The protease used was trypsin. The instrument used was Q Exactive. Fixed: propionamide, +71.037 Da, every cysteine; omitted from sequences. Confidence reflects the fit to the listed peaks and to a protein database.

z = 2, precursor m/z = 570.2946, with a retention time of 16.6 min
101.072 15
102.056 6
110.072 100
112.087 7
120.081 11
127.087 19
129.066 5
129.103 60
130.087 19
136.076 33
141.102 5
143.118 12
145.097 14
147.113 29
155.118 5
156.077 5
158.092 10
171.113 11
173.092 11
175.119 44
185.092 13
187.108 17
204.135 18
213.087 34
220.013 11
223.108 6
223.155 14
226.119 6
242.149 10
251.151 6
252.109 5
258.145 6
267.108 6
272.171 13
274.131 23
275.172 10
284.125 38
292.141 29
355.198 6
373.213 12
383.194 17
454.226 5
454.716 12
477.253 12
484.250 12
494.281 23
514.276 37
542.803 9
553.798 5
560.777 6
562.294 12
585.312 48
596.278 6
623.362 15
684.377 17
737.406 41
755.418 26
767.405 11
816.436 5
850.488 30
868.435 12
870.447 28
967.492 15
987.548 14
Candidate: TAPDAVAPQNR
Conf.: firm, 99%
Chemical formula: C47H78N16O17
Calculated monoisotopic mass: 1138.5731 Da
Share of listed intensity explained: 31%
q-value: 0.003
Neutral mass: 1138.575 Da
Cleavage: one end was not made by the enzyme
Order taken from the database: T1-A2, P8-N10
Marked peaks:
101.072 15 Q immonium
102.056 6 unknown
110.072 100 unknown
112.087 7 R-NH3 immonium
120.081 11 unknown
127.087 19 unknown
129.066 5 unknown
129.103 60 unknown
130.087 19 unknown
136.076 33 unknown
141.102 5 unknown
143.118 12 unknown
145.097 14 a2
147.113 29 unknown
155.118 5 unknown
156.077 5 unknown
158.092 10 y1-NH3
171.113 11 unknown
173.092 11 b2
175.119 44 y1
185.092 13 unknown
187.108 17 unknown
204.135 18 unknown
213.087 34 unknown
220.013 11 unknown
223.108 6 unknown
223.155 14 unknown
226.119 6 unknown
242.149 10 a3
251.151 6 unknown
252.109 5 unknown
258.145 6 unknown
267.108 6 unknown
272.171 13 unknown
274.131 23 unknown
275.172 10 unknown
284.125 38 int APD
292.141 29 unknown
355.198 6 unknown
373.213 12 unknown
383.194 17 int PDAV
454.226 5 unknown
454.716 12 unknown
477.253 12 unknown
484.250 12 y9 2+
494.281 23 unknown
514.276 37 y4
542.803 9 unknown
553.798 5 unknown
560.777 6 unknown
562.294 12 unknown
585.312 48 y5
596.278 6 unknown
623.362 15 unknown
684.377 17 y6
737.406 41 unknown
755.418 26 y7
767.405 11 unknown
816.436 5 unknown
850.488 30 unknown
868.435 12 unknown
870.447 28 y8
967.492 15 y9
987.548 14 unknown